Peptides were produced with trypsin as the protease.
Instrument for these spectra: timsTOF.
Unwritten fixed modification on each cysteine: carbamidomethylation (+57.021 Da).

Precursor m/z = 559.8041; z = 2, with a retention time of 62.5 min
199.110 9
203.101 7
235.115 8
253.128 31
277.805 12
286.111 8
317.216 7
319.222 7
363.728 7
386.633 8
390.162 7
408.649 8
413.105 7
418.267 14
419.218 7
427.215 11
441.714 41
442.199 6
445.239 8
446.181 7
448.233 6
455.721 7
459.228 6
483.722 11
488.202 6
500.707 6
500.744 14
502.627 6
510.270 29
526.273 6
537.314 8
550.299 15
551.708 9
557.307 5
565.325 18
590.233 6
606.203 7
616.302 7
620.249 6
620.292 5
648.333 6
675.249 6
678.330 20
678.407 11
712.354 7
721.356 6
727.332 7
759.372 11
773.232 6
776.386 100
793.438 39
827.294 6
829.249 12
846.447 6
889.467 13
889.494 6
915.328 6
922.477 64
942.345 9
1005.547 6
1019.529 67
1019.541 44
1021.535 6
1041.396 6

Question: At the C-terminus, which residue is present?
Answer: The residue is lysine (K).

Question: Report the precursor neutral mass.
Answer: (m/z − 1.00728) × 2 = 1117.594 Da.

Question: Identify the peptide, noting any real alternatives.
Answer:
* VPEDLFTGLK	very high

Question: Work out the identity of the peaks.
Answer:
317.216 → y3
418.267 → y4
510.270 → y9²⁺
565.325 → y5
678.407 → y6
793.438 → y7
922.477 → y8
1019.541 → y9